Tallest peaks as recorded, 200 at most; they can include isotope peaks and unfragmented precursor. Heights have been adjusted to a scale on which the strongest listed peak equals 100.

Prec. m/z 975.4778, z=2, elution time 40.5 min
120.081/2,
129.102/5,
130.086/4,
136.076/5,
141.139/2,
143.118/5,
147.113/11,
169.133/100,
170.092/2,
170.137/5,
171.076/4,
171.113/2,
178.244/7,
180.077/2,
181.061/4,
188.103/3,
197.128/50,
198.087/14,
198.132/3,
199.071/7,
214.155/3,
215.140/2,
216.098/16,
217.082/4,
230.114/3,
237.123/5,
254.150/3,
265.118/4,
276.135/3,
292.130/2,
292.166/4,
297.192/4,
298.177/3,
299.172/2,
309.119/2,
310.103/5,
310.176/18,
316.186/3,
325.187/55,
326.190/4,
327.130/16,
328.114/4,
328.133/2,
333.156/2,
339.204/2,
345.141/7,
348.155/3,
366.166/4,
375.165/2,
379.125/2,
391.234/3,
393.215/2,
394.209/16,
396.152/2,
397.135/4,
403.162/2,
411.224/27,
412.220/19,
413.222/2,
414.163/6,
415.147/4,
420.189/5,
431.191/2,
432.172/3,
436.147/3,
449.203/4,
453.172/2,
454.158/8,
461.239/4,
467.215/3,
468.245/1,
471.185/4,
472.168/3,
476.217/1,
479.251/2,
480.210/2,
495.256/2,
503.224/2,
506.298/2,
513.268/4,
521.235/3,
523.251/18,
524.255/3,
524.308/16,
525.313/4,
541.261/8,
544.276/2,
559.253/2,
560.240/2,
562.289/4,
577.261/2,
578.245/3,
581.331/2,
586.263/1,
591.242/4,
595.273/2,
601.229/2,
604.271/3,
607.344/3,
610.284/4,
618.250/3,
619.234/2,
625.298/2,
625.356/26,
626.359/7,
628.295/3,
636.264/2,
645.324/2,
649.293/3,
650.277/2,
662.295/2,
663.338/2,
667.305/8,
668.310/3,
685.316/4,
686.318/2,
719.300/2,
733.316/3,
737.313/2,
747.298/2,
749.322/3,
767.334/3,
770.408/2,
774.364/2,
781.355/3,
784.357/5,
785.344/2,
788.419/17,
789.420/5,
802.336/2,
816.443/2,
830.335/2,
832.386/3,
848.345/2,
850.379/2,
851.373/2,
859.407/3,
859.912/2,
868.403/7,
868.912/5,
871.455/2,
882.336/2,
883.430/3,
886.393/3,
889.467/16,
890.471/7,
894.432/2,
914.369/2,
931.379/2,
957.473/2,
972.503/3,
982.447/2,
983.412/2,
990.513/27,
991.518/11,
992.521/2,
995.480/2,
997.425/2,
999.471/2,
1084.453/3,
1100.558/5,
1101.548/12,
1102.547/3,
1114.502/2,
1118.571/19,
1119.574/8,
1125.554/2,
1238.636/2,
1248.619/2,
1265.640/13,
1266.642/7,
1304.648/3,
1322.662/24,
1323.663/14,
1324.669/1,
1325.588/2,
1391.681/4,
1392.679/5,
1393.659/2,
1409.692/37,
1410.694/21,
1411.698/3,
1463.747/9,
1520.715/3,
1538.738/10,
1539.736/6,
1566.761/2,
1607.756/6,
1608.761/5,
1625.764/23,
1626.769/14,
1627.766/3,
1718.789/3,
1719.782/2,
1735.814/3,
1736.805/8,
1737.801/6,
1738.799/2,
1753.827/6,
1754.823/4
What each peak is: y1 at 147.113, y2 at 310.176, y3 at 411.224, y4 at 524.308, y5 at 625.356, y6 at 788.419, y7 at 889.467, y8 at 990.513, y9 at 1118.571, y10 at 1265.640, y11 at 1322.662, y12 at 1409.692, y13 at 1538.738, y14 at 1625.764, y15 at 1753.827, b2 at 197.128, b3 at 325.187, b4 at 412.220, b5 at 541.261, b6 at 628.295, b7 at 685.316, b8 at 832.386, y1-H2O at 129.102, y1-NH3 at 130.086, y2-H2O at 292.166, y3-H2O at 393.215, y4-H2O at 506.298, y5-H2O at 607.344, y6-H2O at 770.408, y7-H2O at 871.455, y8-H2O at 972.503, y9-H2O at 1100.558, y9-NH3 at 1101.548, y10-NH3 at 1248.619, y11-H2O at 1304.648, y12-H2O at 1391.681, y12-NH3 at 1392.679, y13-H2O at 1520.715, y14-H2O at 1607.756, y15-H2O at 1735.814, y15-NH3 at 1736.805, b4-H2O at 394.209, b5-H2O at 523.251, b6-H2O at 610.284, b7-H2O at 667.305, a2 at 169.133, a3 at 297.192, a5 at 513.268, int QS-CO at 188.103, int QS-H2O at 198.087, int SE-H2O at 199.071, int TL at 215.140, int QS at 216.098, int SE at 217.082, int QT at 230.114, int TY-CO at 237.123, int TY at 265.118, int FQ at 276.135, int SGF at 292.130, int TLT-H2O at 298.177, int TLT at 316.186, int QSE-H2O at 327.130, int GFQ at 333.156, int QSE at 345.141, int TTY-H2O at 348.155, int TTY at 366.166, int SGFQ at 420.189, int QSES at 432.172, int TTYT at 467.215, int TYTL at 479.251, imm(F) at 120.081, imm(Y) at 136.076, a2 13C at 170.137, b2 13C at 198.132, b3 13C at 326.190, int QSE-H2O 13C at 328.133, b4 13C at 413.222, b5-H2O 13C at 524.255, y4 13C at 525.313, y5 13C at 626.359, b7-H2O 13C at 668.310, b7 13C at 686.318, y6 13C at 789.420, y7 13C at 890.471, y8 13C at 991.518, y8 13C2 at 992.521, y9-NH3 13C at 1102.547, y9 13C at 1119.574, y10 13C at 1266.642, y11 13C at 1323.663, y11 13C2 at 1324.669, y12 13C at 1410.694, y12 13C2 at 1411.698, y13 13C at 1539.736, y14-H2O 13C at 1608.761, y14 13C at 1626.769, y14 13C2 at 1627.766, y15-NH3 13C at 1737.801, y15-NH3 13C2 at 1738.799, y15 13C at 1754.823
First choice: [Delta:H(2)C(2)]-AVQSESGFQTTYTLTYK
P(correct): 80%
Next best: something else (20%)

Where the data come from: Species of origin: Prevotella intermedia ATCC 25611 = DSM 20706. Recorded for this sample: strain: ATCC 25611. Digested with trypsin. Tandem mass spectra were obtained on Orbitrap Fusion Lumos.